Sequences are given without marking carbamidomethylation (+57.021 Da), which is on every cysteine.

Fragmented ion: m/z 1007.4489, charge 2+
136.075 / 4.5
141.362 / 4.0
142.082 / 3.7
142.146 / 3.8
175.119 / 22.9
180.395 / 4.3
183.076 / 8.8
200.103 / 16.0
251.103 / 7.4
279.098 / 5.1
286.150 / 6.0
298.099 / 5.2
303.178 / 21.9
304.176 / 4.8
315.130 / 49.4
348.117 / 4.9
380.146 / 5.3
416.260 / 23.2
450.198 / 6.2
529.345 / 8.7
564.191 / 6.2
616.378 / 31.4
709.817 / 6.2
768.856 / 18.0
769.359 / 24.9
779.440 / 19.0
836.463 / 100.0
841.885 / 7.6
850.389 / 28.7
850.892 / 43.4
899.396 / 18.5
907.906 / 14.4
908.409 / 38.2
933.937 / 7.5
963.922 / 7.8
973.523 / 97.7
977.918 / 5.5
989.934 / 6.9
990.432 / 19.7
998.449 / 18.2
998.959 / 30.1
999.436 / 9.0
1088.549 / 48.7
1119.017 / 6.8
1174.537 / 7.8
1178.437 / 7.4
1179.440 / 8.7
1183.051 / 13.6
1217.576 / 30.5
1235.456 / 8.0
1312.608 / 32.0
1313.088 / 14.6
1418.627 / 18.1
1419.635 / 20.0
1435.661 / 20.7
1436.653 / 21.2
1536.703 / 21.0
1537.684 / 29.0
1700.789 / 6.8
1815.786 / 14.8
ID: AQDYTW(+31.99)EDHGYSLIQR - 90%
PTMs: dioxidation on W6 | Molecular formula: C88H124N24O31 | Explained intensity: 74% | Cleavages seen: 13 of 15 | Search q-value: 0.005 | From protein: Sestrin-2 (SESN2, P58004) | Precursor neutral mass: 2012.883 Da | Residues whose order the peaks leave open: A1-Q2, W6-E7
Peak labels:
136.075 → Y immonium
175.119 → y1
183.076 → b2-NH3
200.103 → b2
251.103 → int. YS
279.098 → int. DY
286.150 → y2-NH3
303.178 → y2
315.130 → b3
348.117 → int. W(+31.99)E
380.146 → int. DYT
416.260 → y3
529.345 → y4
564.191 → int. TW(+31.99)ED
616.378 → y5
709.817 → y11-NH3++
768.856 → y12++
769.359 → y12++ iso1
779.440 → y6
836.463 → y7
850.389 → y13++
850.892 → y13++ iso1
899.396 → y14-NH3++
907.906 → y14++
973.523 → y8
998.449 → p-H2O++
998.959 → p-H2O++ iso1
1088.549 → y9
1178.437 → b9
1179.440 → b9 iso1
1235.456 → b10
1418.627 → y11-NH3
1419.635 → y11-NH3 iso1
1435.661 → y11
1436.653 → y11 iso1
1536.703 → y12

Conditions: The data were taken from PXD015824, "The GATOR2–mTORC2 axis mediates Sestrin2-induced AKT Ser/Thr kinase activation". Sample organism: Homo sapiens. Sample details: strain: HepG2; material: cell lysate; extract: anti-Flag pull-down; time: 24 h after adenovirus. Protease used: trypsin. Fragmentation: HCD; instrument: Orbitrap Fusion.